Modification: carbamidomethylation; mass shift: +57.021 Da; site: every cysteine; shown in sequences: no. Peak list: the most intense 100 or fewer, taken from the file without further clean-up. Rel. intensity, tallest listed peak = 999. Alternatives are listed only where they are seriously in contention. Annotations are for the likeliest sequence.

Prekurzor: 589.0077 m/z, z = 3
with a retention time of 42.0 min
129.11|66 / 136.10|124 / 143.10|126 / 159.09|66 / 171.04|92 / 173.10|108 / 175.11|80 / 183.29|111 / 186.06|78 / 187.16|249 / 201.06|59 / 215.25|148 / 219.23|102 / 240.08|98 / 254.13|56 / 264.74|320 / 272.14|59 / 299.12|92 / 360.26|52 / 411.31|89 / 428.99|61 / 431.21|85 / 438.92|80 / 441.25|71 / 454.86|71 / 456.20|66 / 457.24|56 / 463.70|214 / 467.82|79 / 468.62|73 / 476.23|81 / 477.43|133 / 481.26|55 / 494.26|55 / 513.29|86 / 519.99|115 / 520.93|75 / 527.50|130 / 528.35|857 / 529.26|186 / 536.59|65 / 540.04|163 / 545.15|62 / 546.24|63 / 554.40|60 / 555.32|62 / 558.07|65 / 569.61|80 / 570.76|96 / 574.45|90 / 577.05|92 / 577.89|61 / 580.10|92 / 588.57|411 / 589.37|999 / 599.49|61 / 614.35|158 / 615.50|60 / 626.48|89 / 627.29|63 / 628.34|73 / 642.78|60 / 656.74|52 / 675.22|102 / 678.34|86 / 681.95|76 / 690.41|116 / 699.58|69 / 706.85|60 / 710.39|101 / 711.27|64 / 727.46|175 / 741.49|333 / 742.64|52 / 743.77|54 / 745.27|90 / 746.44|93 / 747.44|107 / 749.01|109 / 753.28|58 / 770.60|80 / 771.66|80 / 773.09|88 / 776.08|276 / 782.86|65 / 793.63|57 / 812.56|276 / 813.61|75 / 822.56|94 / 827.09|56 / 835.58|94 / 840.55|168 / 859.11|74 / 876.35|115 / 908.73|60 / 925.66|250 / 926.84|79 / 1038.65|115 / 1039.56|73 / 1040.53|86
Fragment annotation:
ion	m/z
y1	175.11
y3	360.26
y4	431.21
y5	528.35
y5^2+	264.74
y7	741.49
y8	812.56
y9	925.66
y10	1038.65
y10^2+	519.99
y11^2+	569.61
y12^2+	626.48
y13^2+	690.41
y14^2+	747.44
y15^2+	776.08
b2	215.25
b6	628.34
b7	727.46
b8	840.55
b9^2+	477.43
b3-18	254.13
b7-17	710.39
b8-18	822.56
y5 isotope	529.26
y7 isotope	742.64
y8 isotope	813.61
y9 isotope	926.84
y10 isotope	1039.56
Match: LTGNQNVIIANVPAGKR
Assignment confidence: 99%
Runners-up: none in contention
Mods: none
Molecular formula: C76H133N25O23
Theoretical neutral mass: 1764.0006 Da
Bonds covered: 13 of 16
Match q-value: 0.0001
Protein: Sulfite reductase [NADPH] hemoprotein beta-component (cysI, A9W4X6)
Protein positions: 427-443
Protein's organism: Methylorubrum extorquens
Measured neutral mass: 1764.001 Da

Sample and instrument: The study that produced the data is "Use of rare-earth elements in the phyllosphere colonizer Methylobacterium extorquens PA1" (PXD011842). Sample organism: Methylorubrum extorquens PA1. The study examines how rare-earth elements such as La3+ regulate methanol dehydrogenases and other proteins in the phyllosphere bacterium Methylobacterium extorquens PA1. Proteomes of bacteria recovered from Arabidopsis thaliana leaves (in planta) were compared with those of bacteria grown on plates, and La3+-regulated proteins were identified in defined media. Recorded for this sample: strain: PA1; material: bacterial cells; setting: in planta (Arabidopsis thaliana phyllosphere). The peptides come from proteins digested with trypsin. Instrument: Orbitrap Fusion; fragmentation: HCD. MS2 resolution: low (0.5 m/z tolerance).